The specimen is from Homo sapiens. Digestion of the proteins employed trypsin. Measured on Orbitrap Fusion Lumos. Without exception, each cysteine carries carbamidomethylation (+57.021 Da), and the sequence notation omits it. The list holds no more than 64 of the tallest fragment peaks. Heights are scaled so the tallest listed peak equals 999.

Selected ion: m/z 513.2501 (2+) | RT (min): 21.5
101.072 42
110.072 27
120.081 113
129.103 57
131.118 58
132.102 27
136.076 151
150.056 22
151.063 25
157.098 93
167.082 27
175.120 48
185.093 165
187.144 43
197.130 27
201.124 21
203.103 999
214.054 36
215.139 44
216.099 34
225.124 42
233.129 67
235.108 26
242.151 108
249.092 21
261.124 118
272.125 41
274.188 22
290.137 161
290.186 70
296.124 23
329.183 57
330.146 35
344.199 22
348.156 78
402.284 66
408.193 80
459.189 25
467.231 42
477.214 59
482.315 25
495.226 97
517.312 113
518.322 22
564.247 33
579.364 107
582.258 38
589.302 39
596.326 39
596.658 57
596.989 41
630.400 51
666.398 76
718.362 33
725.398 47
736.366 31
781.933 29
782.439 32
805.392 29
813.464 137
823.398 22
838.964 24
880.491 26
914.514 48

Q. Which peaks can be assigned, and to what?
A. 203.103 y2, 290.137 y3, 242.151 b2, 329.183 b3, 589.302 b5, 736.366 b6, 823.398 b7, 185.093 y2-H2O, 272.125 y3-H2O, 582.258 y5-H2O, 225.124 b2-NH3, 718.362 b6-H2O, 805.392 b7-H2O, 216.099 int. QS, 233.129 int. PY-CO, 235.108 int. FS, 261.124 int. PY, 330.146 int. SPY-H2O, 348.156 int. SPY, 408.193 int. PYF, 495.226 int. SPYF, 101.072 imm. Q, 120.081 imm. F, 136.076 imm. Y

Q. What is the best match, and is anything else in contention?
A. LQSPYFSPS (prob. 99%)

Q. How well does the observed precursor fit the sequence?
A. The m/z should be 513.2506 in theory, so the error is -0.9 ppm.

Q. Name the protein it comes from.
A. Protein chibby homolog 2 (CBY2, Q8NA61), residues 142 to 150.

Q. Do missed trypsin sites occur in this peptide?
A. None were missed.

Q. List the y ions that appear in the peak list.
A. y2 and y3.